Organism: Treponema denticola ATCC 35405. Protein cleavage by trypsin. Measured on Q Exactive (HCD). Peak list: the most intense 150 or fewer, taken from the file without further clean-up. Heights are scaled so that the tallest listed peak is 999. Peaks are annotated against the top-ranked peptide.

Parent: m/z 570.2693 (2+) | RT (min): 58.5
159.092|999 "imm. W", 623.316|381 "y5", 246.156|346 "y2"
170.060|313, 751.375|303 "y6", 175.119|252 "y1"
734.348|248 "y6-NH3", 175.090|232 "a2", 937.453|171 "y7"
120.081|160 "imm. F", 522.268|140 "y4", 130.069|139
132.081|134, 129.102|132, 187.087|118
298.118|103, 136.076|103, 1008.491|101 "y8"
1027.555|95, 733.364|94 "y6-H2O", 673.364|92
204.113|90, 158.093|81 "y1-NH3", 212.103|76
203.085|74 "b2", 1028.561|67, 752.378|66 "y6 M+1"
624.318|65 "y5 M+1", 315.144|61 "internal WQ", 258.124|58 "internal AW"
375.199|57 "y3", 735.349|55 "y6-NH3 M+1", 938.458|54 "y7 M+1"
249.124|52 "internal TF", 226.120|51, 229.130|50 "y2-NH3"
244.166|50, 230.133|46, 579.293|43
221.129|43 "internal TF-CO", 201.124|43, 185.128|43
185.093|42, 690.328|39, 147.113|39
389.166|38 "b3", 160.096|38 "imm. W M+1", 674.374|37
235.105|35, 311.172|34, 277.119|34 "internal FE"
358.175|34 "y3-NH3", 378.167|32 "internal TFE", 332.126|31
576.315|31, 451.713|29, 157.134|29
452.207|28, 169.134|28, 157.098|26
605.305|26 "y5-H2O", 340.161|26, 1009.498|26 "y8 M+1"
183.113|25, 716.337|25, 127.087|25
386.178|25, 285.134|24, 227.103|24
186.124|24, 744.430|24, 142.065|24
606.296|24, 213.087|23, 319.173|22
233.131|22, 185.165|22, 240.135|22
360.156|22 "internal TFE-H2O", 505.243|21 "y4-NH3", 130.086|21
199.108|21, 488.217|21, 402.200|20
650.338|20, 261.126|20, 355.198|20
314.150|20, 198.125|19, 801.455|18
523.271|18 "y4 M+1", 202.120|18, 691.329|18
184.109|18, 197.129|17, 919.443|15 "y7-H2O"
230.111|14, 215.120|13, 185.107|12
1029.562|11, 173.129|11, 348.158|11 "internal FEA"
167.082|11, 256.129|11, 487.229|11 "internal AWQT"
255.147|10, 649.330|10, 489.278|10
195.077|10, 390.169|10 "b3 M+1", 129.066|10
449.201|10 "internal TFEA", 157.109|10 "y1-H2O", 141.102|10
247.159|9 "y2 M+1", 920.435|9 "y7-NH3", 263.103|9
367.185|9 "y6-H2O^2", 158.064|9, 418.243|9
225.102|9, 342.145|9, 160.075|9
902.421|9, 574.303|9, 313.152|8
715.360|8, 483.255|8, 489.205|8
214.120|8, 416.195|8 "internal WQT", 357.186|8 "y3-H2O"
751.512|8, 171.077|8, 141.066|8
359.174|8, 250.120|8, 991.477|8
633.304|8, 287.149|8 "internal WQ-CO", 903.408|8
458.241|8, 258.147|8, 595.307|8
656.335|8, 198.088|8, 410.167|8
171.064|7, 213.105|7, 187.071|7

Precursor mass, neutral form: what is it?
A neutral mass of 1138.524 Da follows from (m/z − 1.00728) × 2.

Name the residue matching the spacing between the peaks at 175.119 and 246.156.
That is a gap of 71.037, so it matches alanine (A) (residue mass 71.037).

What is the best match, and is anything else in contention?
- MAWQTFEAR | near certain

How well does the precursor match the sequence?
The calculated m/z equals 570.2688; accordingly, the error equals +0.9 ppm.

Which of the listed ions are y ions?
y1, y2, y3, y4, y5, y6, y7 and y8.

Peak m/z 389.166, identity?
The annotation at m/z 389.166 is b3, which stands for the first 3 residues (MAW), charge 1+.

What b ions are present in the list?
b2 and b3.